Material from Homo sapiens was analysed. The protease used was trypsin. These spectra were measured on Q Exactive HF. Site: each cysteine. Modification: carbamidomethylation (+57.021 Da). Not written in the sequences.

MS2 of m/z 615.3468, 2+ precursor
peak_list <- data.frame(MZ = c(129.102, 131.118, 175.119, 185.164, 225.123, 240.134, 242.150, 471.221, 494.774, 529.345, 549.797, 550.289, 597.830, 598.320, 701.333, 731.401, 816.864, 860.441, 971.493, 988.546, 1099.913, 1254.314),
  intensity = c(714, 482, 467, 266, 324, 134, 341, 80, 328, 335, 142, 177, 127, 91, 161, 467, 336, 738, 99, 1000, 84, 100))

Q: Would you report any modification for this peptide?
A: No, none.

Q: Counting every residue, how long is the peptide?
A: Peptide length = 10 residues.

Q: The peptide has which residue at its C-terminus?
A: It is arginine (R).

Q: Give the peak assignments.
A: 175.119 (y1 +R); 529.345 (y4 +ILQ); 731.401 (y6 +SD); 860.441 (y7 +E); 988.546 (y8 +K); 494.774 (y8 2+); 242.150 (b2 +LQ); 549.797 (y9-H2O 2+); 550.289 (y9-NH3 2+); 225.123 (b2-NH3)

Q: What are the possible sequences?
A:
#1 LQKESDILQR, probability 99%

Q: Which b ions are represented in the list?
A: b2.

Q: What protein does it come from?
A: Peripheral plasma membrane protein CASK (CASK, O14936), residues 875 to 884.